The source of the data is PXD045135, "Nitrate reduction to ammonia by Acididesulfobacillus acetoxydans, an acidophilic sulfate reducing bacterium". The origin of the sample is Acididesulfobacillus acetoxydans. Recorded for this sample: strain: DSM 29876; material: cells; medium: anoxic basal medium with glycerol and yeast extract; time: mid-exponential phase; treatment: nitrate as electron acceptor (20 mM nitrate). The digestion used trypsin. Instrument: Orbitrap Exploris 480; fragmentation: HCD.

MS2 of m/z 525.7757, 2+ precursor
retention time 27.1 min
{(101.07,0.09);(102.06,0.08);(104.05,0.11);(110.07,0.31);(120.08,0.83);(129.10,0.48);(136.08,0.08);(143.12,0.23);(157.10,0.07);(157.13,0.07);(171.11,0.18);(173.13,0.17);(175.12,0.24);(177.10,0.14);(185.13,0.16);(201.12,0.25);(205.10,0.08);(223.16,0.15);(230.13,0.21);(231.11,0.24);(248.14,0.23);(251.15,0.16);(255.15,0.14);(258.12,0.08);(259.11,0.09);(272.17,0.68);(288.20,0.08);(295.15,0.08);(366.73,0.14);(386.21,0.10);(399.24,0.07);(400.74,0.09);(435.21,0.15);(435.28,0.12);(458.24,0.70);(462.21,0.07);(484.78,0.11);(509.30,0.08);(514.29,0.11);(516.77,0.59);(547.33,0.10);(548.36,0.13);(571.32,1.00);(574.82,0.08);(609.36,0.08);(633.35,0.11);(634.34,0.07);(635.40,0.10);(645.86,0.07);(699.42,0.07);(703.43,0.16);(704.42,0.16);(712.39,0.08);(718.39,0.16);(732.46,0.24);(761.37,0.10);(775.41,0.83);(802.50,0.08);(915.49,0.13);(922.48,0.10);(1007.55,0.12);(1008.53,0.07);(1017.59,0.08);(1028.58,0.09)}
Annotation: y1 = 175.12; y2 = 272.17; y4 = 458.24; y5 = 571.32; y6 = 718.39; y7 = 775.41; y8 = 922.48; y2-NH3 = 255.15; b2-H2O = 258.12; b2-NH3 = 259.11; b4-H2O = 462.21; b7-H2O = 761.37; a1 = 101.07; a2 = 248.14; parent-H2O^2 = 516.77; int. LG-CO = 143.12; int. LG = 171.11; int. FG-CO = 177.10; int. FG = 205.10; imm(E) = 102.06; imm(F) = 120.08
Sequence: QFGFLGEPR, 99%
PTMs: none | Elemental formula: C49H71N13O13 | Monoisotopic mass: 1049.5294 Da | Precursor mass error: +7.1 ppm | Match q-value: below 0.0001 | Neutral mass: 1049.537 Da
Probably co-isolated: HLALILDTKGPEIR [z=3] - b2 = 251.15; y2 = 288.20; b4 = 435.28; b5 = 548.36; y6 = 699.42; y8 = 915.49; y9 = 1028.58